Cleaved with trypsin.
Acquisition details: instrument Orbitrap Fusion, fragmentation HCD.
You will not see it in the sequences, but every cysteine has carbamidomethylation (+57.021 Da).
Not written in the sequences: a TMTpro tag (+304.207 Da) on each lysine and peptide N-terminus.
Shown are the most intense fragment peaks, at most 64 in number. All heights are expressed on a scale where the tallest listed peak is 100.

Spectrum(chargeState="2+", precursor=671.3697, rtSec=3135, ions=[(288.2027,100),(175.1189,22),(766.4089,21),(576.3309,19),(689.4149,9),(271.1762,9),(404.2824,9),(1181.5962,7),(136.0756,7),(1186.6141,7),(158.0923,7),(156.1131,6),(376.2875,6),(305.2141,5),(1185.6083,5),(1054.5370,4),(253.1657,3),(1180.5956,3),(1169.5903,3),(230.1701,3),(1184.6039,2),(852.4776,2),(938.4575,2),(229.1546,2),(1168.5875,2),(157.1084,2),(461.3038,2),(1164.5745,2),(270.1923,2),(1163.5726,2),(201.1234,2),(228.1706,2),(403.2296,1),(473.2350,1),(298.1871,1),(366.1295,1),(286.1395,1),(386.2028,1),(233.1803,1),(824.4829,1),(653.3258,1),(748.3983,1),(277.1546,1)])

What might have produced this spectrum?
VGDLYSDLR
Assignment confidence: 99%

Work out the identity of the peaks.
Y immonium 136.08
y(1)-H2O 157.11
y(1)-NH3 158.09
y(1) 175.12
y(2)-H2O 270.19
y(2)-NH3 271.18
internal LY 277.15
internal GDL 286.14
y(2) 288.20
tag ion 305.21
internal YSD 366.13
a(1) 376.29
y(3)-NH3 386.20
y(3) 403.23
b(1) 404.28
b(2) 461.30
y(4)-NH3 473.24
b(3) 576.33
y(5) 653.33
b(4) 689.41
y(6)-H2O 748.40
y(6) 766.41
a(5) 824.48
b(5) 852.48
y(8) 938.46
b(7) 1054.54

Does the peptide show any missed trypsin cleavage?
Zero missed sites.

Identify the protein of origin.
Spectrin beta chain, non-erythrocytic 2 (Sptbn2, Q9QWN8), residues 78 to 86.

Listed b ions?
b1, b2, b3, b4, b5 and b7.